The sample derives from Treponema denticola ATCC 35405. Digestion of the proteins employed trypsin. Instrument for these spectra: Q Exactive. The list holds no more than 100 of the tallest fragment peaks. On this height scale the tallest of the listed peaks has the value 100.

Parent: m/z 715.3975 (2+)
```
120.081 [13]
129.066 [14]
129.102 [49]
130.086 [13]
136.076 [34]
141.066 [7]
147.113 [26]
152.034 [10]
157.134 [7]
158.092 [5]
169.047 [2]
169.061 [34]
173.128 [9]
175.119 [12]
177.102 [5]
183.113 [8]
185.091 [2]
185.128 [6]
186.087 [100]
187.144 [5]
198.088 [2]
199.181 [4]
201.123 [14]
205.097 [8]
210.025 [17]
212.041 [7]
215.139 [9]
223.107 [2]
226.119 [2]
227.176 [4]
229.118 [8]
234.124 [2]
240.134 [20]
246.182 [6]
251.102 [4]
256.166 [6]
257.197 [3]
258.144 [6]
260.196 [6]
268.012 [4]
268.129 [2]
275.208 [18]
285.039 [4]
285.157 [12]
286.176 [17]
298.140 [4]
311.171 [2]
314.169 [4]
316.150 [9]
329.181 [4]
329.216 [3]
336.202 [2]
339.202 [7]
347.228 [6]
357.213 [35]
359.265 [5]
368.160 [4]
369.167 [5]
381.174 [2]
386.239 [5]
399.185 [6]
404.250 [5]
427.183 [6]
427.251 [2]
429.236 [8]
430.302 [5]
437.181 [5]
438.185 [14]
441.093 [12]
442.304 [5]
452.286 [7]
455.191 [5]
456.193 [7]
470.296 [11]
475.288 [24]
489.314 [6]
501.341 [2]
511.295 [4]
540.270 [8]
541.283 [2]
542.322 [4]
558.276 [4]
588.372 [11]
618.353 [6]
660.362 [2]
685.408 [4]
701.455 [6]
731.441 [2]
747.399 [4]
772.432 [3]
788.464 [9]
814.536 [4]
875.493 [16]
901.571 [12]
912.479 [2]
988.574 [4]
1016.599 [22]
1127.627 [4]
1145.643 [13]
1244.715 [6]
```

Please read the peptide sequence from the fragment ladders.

A neutral mass of 1428.780 Da follows from the precursor at m/z 715.3975 with charge 2+.

y ions in order from the C-terminus, measured from water plus a proton (19.018):
y1 147.113: +128.095 = K
y2 275.208: +128.095 = K
y3 404.250: +129.042 = E
y4 475.288: +71.038 = A
y5 588.372: +113.084 = L/I
y6 701.455: +113.083 = L/I
y7 814.536: +113.081 = L/I
y8 901.571: +87.035 = S
y9 1016.599: +115.028 = D
y10 1145.643: +129.044 = E
y11 1244.715: +99.072 = V
Intact peptide (MH+) less the final y ion: 185.07 = a mass that would fit A + N, or G + Q

Start at 1.007 (a proton) and follow the b series from the N-terminus:
b2 186.087: +185.080 = a mass that would fit A + N, or G + Q
b3 285.157: +99.070 = V

Reading, N- to C-terminus: {185.080}VEDSLLLAEKK (unresolved stretches are given as masses). Each L may be isoleucine.

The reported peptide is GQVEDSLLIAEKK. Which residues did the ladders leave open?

GQ weighs 185.080, for the gap of 185.080.
Its calculated mass is 1428.782 Da, and the precursor gives 1428.780.

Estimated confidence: firm
Fragment ions: 186.087 = b2+; 129.102 = y1-H2O+; 169.061 = b2-NH3+; 147.113 = y1+; 475.288 = y4+; 1016.599 = y9+; 275.208 = y2+; 130.086 = y1-NH3+; 1145.643 = y10+; 901.571 = y8+; 285.157 = b3+; 588.372 = y5+; 316.150 = internal DSL; 429.236 = internal DSLL; 1244.715 = y11+; 701.455 = y6+; 404.250 = y3+; 158.092 = a2+; 386.239 = y3-H2O+; 298.140 = internal DSL-H2O; 314.169 = internal IAE; 1127.627 = y10-H2O+; 814.536 = y7+; 329.181 = internal AEK; 257.197 = y2-H2O+; 311.171 = internal AEK-H2O; 268.129 = b3-NH3+